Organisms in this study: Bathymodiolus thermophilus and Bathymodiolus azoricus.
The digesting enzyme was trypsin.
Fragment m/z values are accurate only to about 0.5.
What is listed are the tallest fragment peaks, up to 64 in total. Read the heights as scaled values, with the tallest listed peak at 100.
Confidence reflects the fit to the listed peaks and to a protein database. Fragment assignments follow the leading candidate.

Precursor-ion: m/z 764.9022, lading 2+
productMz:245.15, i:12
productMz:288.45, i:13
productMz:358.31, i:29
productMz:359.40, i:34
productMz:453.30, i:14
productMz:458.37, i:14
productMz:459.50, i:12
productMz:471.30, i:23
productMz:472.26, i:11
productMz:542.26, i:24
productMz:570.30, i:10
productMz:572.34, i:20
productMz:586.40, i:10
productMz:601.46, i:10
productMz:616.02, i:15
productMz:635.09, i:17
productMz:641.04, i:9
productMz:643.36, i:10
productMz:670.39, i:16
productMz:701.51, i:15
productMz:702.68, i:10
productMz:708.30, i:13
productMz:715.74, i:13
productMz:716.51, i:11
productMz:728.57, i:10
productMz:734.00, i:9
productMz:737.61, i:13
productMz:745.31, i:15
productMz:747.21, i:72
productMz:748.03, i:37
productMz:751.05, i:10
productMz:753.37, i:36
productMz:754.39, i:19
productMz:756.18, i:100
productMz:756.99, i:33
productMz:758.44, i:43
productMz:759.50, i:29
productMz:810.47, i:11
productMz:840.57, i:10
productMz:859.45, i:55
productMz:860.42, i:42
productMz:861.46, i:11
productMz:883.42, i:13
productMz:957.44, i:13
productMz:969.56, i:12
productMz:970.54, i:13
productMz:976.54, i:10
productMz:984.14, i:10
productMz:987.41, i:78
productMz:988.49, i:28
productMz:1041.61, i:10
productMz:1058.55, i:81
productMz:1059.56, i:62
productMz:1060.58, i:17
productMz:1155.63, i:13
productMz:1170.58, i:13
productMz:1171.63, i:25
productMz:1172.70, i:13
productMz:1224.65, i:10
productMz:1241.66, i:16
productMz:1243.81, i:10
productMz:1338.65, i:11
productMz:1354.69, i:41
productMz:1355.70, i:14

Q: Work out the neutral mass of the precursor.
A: By the relation M = (m/z − 1.00728) × 2, M is 1527.790 Da.

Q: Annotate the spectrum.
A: 359.40 [y3], 458.37 [y4], 572.34 [y5], 701.51 [y6], 758.44 [y7], 859.45 [y8], 987.41 [y9], 1058.55 [y10], 1171.63 [y11], 586.40 [y11^2], 245.15 [b2], 471.30 [b4], 542.26 [b5], 670.39 [b6], 957.44 [b9], 1170.58 [b11], 1241.66 [b12], 1354.69 [b13], 969.56 [y9-H2O], 970.54 [y9-NH3], 453.30 [b4-H2O], 753.37 [b7-H2O], 810.47 [b8-H2O], 1224.65 [b12-NH3], 756.18 [precursor-H2O^2], 988.49 [y9+i], 1059.56 [y10+i], 1172.70 [y11+i], 1355.70 [b13+i]

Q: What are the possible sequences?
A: EDIIAQTGENVAIR, secure, 99%

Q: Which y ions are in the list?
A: y3, y4, y5, y6, y7, y8, y9, y10 and y11.

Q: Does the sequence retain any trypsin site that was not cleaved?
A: The peptide contains none.

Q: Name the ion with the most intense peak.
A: The signal at m/z 756.18 is annotated precursor-H2O^2: the whole peptide after loss of water.